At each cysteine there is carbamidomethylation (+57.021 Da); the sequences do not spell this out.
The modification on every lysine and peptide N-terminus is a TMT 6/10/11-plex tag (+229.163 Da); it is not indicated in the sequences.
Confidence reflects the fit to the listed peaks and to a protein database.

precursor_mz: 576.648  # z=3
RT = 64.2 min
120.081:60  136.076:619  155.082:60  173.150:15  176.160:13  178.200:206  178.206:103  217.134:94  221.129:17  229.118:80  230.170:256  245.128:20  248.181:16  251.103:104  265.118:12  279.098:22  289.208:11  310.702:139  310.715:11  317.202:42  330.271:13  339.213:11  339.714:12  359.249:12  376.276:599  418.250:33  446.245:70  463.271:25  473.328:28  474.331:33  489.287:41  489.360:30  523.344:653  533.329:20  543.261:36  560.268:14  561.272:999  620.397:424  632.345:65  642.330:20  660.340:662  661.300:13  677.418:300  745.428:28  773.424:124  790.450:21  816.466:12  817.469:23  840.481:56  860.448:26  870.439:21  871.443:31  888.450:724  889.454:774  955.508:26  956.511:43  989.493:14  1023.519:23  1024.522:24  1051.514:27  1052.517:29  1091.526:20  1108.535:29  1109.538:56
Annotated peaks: 376.28 [y1 +K] | 523.34 [y2 +F] | 620.40 [y3 +P] | 310.70 [y3++] | 677.42 [y4 +G] | 339.21 [y4++] | 840.48 [y5 +Y] | 955.51 [y6 +D] | 317.20 [b1 +S] | 446.25 [b2 +E] | 561.27 [b3 +D] | 660.34 [b4 +V] | 773.42 [b5 +L] | 888.45 [b6 +D] | 1051.51 [b7 +Y] | 1108.54 [b8 +G] | 359.25 [y1-NH3] | 543.26 [b3-H2O] | 642.33 [b4-H2O] | 870.44 [b6-H2O] | 289.21 [a1] | 418.25 [a2] | 632.35 [a4] | 745.43 [a5] | 1023.52 [a7] | 155.08 [GP internal] | 217.13 [PF-CO internal] | 229.12 [LD internal] | 245.13 [PF internal] | 251.10 [DY-CO internal] | 279.10 [DY internal] | 120.08 [imm F] | 136.08 [imm Y] | 230.17 [whole tag] | 889.45 [b6 iso1] | 1024.52 [a7 iso1] | 1052.52 [b7 iso1]
Leading candidate: SEDVLDYGPFK
Estimated probability: 0.99
PTMs: only the fixed ones; Formula: C74[13C]8H124N14[15N]2O24; Monoisotopic mass: 1726.9183 Da; Matched intensity: 89%; Protein match: Dolichyl-diphosphooligosaccharide--protein glycosyltransferase subunit 1 (Rpn1, Q91YQ5); Position in protein: 195-205; Organism: Mus musculus; Observed mass: 1726.922 Da; Residues whose order the peaks leave open: none

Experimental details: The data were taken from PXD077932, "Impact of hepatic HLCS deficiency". The biological source of the sample is Mus musculus. Digestion: trypsin. Tandem mass spectra were obtained on Orbitrap Fusion Lumos by means of HCD fragmentation.